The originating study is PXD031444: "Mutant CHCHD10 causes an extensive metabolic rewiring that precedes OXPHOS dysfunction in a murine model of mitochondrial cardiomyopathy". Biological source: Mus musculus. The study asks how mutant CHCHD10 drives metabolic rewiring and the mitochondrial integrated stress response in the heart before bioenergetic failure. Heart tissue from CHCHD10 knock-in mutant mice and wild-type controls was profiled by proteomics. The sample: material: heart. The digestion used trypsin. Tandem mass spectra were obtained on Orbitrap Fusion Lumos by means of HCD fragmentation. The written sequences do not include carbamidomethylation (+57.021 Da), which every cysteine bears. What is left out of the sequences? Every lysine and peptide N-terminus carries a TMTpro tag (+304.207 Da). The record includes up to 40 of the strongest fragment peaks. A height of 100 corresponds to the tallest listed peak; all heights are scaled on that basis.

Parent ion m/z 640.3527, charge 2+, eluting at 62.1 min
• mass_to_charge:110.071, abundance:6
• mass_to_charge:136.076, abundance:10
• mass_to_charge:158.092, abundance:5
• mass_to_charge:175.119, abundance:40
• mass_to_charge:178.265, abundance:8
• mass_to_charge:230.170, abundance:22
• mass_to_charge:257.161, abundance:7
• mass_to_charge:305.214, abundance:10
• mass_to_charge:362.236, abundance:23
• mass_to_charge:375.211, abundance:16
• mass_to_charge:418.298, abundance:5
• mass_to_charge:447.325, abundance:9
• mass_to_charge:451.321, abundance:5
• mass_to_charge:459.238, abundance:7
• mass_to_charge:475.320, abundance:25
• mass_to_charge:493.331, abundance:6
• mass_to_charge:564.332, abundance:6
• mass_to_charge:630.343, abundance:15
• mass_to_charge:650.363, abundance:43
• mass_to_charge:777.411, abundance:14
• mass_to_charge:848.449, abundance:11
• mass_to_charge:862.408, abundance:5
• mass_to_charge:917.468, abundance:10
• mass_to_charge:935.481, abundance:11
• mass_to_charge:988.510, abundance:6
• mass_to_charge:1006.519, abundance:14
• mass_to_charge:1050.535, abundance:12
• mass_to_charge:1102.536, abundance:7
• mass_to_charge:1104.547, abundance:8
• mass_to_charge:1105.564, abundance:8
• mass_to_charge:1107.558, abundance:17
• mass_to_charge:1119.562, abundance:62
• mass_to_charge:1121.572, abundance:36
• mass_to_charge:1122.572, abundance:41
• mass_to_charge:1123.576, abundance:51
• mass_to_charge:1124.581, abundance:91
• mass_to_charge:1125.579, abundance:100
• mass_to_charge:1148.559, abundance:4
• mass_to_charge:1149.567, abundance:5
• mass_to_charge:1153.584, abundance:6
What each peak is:
175.119 y1
650.363 y6
862.408 y8
418.298 b1
630.343 b3
777.411 b4
848.449 b5
935.481 b6
1006.519 b7
158.092 y1-NH3
257.161 y2-NH3
917.468 b6-H2O
988.510 b7-H2O
305.214 tag ion
Rank 1: LN(-17.03)DFASAVR (likely, 75%)
Precursor neutral mass: 1278.691 Da